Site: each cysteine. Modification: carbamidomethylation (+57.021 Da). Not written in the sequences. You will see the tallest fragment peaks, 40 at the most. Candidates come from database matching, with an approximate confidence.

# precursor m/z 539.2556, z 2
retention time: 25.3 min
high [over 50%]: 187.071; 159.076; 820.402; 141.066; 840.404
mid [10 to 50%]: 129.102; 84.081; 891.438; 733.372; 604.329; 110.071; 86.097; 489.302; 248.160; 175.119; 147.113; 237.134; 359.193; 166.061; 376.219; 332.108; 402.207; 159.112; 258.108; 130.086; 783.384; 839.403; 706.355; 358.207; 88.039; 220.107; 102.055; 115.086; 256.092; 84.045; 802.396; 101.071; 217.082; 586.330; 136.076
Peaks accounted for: 84.05 -> imm. E-H2O; 84.08 -> imm. K-NH3; 86.10 -> imm. L/I; 88.04 -> imm. D; 101.07 -> imm. Q; 102.06 -> imm. E; 129.10 -> y1-H2O; 130.09 -> y1-NH3; 147.11 -> y1; 159.08 -> a2; 187.07 -> b2; 217.08 -> int SE; 248.16 -> y2; 258.11 -> b3; 332.11 -> int SED; 358.21 -> y3-H2O; 359.19 -> y3-NH3; 376.22 -> y3; 489.30 -> y4; 604.33 -> y5; 733.37 -> y6; 802.40 -> y7-H2O; 820.40 -> y7; 891.44 -> y8
Hits: {"ADASEDLQTK": "99%"}
Elemental formula: C43H72N12O20 | Theoretical neutral mass: 1076.4986 Da | Intensity explained: 67% | Backbone bonds with an ion: 8 of 9 | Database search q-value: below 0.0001 | Order taken from the database: A1-D2

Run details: The sample under study is from Mytilus edulis. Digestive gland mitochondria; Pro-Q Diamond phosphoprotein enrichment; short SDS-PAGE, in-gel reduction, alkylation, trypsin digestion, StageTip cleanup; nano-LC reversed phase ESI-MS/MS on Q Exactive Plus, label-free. Sample details: material: digestive gland mitochondria; extract: phosphoprotein enrichment; treatment: hypoxia-reoxygenation (10 min anoxia, 15 min reoxygenation). Proteins were subjected to digestion with trypsin.